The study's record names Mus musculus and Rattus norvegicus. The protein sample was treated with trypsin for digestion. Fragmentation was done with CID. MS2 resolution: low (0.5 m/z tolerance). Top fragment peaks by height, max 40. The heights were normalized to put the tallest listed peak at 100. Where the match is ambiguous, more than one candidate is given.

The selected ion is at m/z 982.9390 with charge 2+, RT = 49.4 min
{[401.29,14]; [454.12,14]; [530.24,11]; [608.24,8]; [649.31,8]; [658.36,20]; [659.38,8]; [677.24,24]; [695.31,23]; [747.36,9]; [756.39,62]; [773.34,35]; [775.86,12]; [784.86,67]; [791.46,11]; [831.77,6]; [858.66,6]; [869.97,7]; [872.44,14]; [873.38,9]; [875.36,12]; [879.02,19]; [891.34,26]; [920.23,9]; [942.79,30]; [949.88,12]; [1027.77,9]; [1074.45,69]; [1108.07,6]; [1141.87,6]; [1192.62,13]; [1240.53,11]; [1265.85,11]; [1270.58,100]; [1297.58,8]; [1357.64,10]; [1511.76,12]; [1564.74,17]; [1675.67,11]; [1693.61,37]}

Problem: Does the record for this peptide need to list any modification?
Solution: Yes, the peptide bears cyclisation to pyroglutamate on the N-terminus.

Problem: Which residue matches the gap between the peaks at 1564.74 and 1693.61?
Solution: Taking the difference yields 128.87, in agreement with glutamate (E), residue mass 129.04.

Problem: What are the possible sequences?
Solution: {"(pyro)-QPGMGPGSPVSDVDQEEPR": "99%"}

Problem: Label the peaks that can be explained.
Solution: 401.29 [y3] | 530.24 [y4] | 658.36 [y5] | 773.34 [y6] | 872.44 [y7] | 1074.45 [y9] | 1270.58 [y11] | 1357.64 [y12] | 1511.76 [y14] | 756.39 [y14++] | 784.86 [y15++] | 879.02 [y17++] | 454.12 [b5] | 608.24 [b7] | 695.31 [b8] | 891.34 [b10] | 1192.62 [b13] | 1564.74 [b16] | 1693.61 [b17] | 747.36 [y14-H2O++] | 775.86 [y15-H2O++] | 869.97 [y17-H2O++] | 677.24 [b8-H2O] | 1675.67 [b17-H2O] | 659.38 [y5 13C]

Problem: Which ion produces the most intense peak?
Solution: Peak m/z 1270.58 -> y11: the last 11 residues (PVSDVDQEEPR), charge 1+.

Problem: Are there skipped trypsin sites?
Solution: Missed cleavages: none.